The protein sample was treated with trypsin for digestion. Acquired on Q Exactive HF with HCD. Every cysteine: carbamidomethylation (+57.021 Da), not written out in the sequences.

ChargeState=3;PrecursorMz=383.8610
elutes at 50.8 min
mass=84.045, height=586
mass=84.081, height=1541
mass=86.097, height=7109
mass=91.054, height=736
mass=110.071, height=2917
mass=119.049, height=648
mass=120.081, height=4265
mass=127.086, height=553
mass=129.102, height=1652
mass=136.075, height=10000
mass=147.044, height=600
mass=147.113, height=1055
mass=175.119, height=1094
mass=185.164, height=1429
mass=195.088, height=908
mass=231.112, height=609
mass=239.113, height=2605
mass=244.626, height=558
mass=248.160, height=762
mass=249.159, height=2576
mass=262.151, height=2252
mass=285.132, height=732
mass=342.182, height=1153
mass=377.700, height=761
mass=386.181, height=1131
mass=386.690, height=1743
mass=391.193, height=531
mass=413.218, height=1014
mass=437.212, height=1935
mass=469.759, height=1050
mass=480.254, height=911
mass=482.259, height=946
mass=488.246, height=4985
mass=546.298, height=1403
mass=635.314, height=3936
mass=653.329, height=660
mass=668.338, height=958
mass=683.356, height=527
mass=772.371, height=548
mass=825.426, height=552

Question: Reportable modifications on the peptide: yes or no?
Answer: Modifications to report: none.

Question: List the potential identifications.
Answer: {"YITHFPESR": "near certain, 99%"}

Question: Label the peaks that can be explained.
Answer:
mz,ion
136.075,imm(Y)
86.097,imm(L/I)
488.246,y4
120.081,imm(F)
635.314,y5
110.071,imm(H)
239.113,int(TH)
249.159,a2
262.151,y2
437.212,y7^2
386.690,y6^2
386.181,int(THF)
175.119,y1
285.132,int(HF)
84.045,imm(E-H2O)
244.626,y4^2
772.371,y6
391.193,y3

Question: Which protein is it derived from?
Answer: Phosphoenolpyruvate carboxykinase [GTP] (JAZ07_04735, A0A9E4N2S0, Candidatus Thiodiazotropha), residues 203 to 211.